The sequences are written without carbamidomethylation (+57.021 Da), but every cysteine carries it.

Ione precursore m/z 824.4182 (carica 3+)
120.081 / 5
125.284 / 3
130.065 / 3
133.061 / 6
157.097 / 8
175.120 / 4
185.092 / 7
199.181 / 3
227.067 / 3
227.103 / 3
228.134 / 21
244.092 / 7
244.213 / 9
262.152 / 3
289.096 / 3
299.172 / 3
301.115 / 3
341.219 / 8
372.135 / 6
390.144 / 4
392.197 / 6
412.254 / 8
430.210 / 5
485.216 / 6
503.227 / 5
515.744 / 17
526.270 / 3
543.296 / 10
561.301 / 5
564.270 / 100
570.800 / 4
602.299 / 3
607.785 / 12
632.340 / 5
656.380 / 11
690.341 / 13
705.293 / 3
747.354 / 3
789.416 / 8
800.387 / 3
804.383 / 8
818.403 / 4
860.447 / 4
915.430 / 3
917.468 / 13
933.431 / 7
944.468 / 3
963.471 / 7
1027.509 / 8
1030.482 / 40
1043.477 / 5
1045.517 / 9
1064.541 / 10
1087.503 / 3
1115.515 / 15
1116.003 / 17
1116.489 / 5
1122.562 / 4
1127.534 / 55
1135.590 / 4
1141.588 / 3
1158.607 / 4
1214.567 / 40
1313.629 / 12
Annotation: 175.12 = y1, 262.15 = y2, 632.34 = y5, 747.35 = y6, 804.38 = y7, 933.43 = y8, 1030.48 = y9, 515.74 = y9++, 1127.53 = y10, 564.27 = y10++, 1214.57 = y11, 607.79 = y11++, 1313.63 = y12, 1122.56 = y20++, 228.13 = b2, 341.22 = b3, 412.25 = b4, 543.30 = b5, 656.38 = b6, 944.47 = b8, 1045.52 = b9, 1158.61 = b10, 915.43 = y8-H2O, 526.27 = b5-NH3, 1027.51 = b9-H2O, 1141.59 = b10-NH3, 818.40 = precursor-H2O+++, 157.10 = internal SP-CO, 185.09 = internal SP, 227.10 = internal PE, 244.09 = internal DQ, 289.10 = internal CQ, 299.17 = internal NIA, 301.12 = internal GDQ, 372.14 = internal CQT-H2O, 390.14 = internal CQT, 430.21 = internal NIAM, 503.23 = internal ICQT
What it could be:
* INIAMICQTLVSPPEGDQEISR (99%)
Theoretical neutral mass: 2470.2196 Da | Intensity explained: 74% | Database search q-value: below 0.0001 | Observed mass: 2470.233 Da

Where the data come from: Sample source (organism): Mus musculus. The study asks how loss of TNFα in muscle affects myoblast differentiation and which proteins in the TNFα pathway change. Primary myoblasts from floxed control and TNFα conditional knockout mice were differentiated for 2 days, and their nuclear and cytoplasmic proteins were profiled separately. Recorded for this sample: material: primary myoblasts; genotype: floxed control (Tnf flox); time: 2 days differentiation; extract: cytoplasmic protein fraction. Enzyme used for proteolysis: trypsin. Fragmentation by HCD; spectra measured on Orbitrap Exploris 480.